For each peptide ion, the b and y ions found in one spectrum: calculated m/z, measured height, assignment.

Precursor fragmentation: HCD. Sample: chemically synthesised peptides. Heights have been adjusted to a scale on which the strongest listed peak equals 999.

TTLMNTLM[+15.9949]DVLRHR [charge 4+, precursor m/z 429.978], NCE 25
175.119 100 y(1)
203.103 100 b(2)
291.185 10 y(4)^2
312.178 20 y(2)
314.836 20 y(7)^3
316.187 40 b(3)
340.719 100 y(5)^2
352.531 20 y(8)^3
398.233 150 y(6)^2
447.227 30 b(4)
471.751 999 y(7)^2
528.293 240 y(8)^2
561.270 40 b(5)
578.816 100 y(9)^2
635.838 130 y(10)^2
662.318 50 b(6)
701.358 90 y(11)^2

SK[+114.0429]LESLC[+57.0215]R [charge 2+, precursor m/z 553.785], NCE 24
175.119 50 y(1)
330.177 370 b(2)
335.150 100 y(2)
443.261 230 b(3)
448.234 60 y(3)
510.269 120 y(7)^2
535.266 280 y(4)
572.304 130 b(4)
659.336 30 b(5)
664.308 470 y(5)
772.420 40 b(6)
777.392 999 y(6)
932.451 30 b(7)

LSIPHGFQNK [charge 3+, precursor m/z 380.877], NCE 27
147.113 50 y(1)
201.123 110 b(2)
261.156 40 y(2)
365.685 360 y(6)^2
389.214 10 y(3)
414.212 999 y(7)^2
470.754 50 y(8)^2
514.270 100 y(9)^2
536.283 30 y(4)
593.304 240 y(5)
730.363 100 y(6)
827.416 240 y(7)

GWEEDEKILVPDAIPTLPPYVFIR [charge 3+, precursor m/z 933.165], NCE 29
175.119 20 y(1)
244.108 40 b(2)
397.732 30 y(6)^2
435.271 20 y(3)
446.258 390 y(7)^2
502.193 10 b(4)
502.800 30 y(8)^2
550.767 10 b(9)^2
600.301 30 b(10)^2
601.850 190 y(10)^2
617.220 10 b(5)
697.403 10 y(5)
741.859 50 b(13)^2
746.263 40 b(6)
794.456 100 y(6)
798.401 20 b(14)^2
874.358 20 b(7)
891.509 959 y(7)
987.442 100 b(8)
1004.593 80 y(8)
1100.526 120 b(9)
1105.641 70 y(9)
1199.594 450 b(10)
1202.693 999 y(10)
1315.777 10 y(11)
1482.711 100 b(13)
1595.795 140 b(14)